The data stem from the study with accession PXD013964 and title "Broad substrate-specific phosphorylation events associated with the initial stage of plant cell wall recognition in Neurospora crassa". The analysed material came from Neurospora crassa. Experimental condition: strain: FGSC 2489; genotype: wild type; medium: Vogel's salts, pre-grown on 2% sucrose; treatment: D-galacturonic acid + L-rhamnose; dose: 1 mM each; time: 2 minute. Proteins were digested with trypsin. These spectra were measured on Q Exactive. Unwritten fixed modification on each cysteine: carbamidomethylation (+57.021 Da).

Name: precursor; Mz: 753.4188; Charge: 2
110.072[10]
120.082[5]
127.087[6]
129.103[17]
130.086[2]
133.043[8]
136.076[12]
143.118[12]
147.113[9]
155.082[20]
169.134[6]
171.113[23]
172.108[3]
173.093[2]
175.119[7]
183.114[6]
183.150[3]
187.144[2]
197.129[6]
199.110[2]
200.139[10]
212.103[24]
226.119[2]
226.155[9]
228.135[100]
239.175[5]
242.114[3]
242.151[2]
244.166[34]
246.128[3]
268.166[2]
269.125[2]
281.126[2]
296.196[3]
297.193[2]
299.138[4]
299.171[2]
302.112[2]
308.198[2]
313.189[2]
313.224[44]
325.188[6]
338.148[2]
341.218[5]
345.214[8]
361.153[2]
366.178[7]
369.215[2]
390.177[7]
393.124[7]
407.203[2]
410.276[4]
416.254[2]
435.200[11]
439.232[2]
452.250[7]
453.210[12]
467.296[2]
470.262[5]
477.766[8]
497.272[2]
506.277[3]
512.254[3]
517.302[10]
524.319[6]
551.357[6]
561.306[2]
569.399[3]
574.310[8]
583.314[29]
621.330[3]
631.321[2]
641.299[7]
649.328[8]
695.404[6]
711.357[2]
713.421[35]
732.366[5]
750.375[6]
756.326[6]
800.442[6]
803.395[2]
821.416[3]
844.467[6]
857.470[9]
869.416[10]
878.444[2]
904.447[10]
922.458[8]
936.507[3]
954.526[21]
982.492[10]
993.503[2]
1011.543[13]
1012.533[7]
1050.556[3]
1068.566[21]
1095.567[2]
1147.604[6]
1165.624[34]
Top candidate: LGGLPGGPGSPVTATPK
Assignment confidence: secure
Other contenders: nothing close
Calculated monoisotopic mass: 1504.8249 Da | Matched intensity: 70% | Backbone bonds with an ion: 13 of 16 | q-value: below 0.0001 | From protein: mitogen-activated protein kinase kinase (os-5, V5IQK3) | Taxon: Neurospora crassa | Neutral mass: 1504.823 Da | Residues the ladder does not order: L1-G2, G9-S10, P11-V12
What each peak is:
mz,ion
127.087,int PG-CO
129.103,y1-H2O
130.086,y1-NH3
143.118,a2
147.113,y1
155.082,int PG
169.134,int PV-CO
171.113,b2
173.093,int TA
197.129,int PV
199.110,int TP
200.139,a3
212.103,int PGG
226.155,y2-H2O
228.135,b3
242.114,int PGS
244.166,y2
268.166,int GLP
269.125,int GGPG
299.138,int GPGS
313.224,a4
325.188,int GGLP
341.218,b4
345.214,y3
366.178,int PGGPG
369.215,int PVTA
416.254,y4
453.210,int PGGPGS
470.262,int PVTAT
477.766,y10 2+
497.272,y11-H2O 2+
506.277,y11 2+
517.302,y5
574.310,y13-H2O 2+
583.314,y13 2+
695.404,y7-H2O
713.421,y7
857.470,y9
936.507,y10-H2O
954.526,y10
1011.543,y11
1050.556,y12-H2O
1068.566,y12
1147.604,y13-H2O
1165.624,y13